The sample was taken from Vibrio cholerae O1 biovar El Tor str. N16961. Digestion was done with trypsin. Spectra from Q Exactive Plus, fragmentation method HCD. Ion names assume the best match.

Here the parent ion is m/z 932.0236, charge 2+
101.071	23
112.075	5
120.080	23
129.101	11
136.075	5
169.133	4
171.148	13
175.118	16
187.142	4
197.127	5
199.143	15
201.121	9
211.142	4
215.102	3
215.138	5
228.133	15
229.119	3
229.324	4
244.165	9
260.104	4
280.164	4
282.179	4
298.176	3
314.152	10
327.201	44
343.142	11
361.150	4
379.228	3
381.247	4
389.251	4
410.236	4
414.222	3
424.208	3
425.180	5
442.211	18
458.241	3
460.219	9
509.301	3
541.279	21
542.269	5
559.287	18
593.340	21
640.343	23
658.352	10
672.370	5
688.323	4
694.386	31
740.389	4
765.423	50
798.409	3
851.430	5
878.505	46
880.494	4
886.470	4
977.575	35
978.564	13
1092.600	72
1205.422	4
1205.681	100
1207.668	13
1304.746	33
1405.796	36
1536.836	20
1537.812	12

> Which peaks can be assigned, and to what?
| m/z | ion |
|---|---|
| 101.071 | immonium Q |
| 120.080 | immonium F |
| 171.148 | a2 |
| 175.118 | y1 |
| 187.142 | internal TL-CO |
| 197.127 | internal TL-H2O |
| 199.143 | b2 |
| 201.121 | internal TV |
| 215.102 | internal DV |
| 215.138 | internal TL |
| 228.133 | internal VQ |
| 229.119 | internal ID |
| 260.104 | internal QM |
| 327.201 | b3 |
| 343.142 | internal QMT-H2O |
| 361.150 | internal QMT |
| 389.251 | y3 |
| 458.241 | b4 |
| 460.219 | internal VQMT |
| 541.279 | b5-H2O |
| 559.287 | b5 |
| 593.340 | y5 |
| 640.343 | b6-H2O |
| 658.352 | b6 |
| 694.386 | y6 |
| 765.423 | y7 |
| 878.505 | y8 |
| 886.470 | b8 |
| 977.575 | y9 |
| 1092.600 | y10 |
| 1205.681 | y11 |
| 1304.746 | y12 |
| 1405.796 | y13 |
| 1536.836 | y14 |

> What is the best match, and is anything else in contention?
VVQMTVIDVLATGFTLR (prob. 0.99)

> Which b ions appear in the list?
b2, b3, b4, b5, b6 and b8.

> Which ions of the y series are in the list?
y1, y3, y5, y6, y7, y8, y9, y10, y11, y12, y13 and y14.

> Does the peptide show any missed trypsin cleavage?
Count: 0.

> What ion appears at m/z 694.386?
At m/z 694.386 the ion is y6, which denotes the last 6 residues (TGFTLR), charge 1+.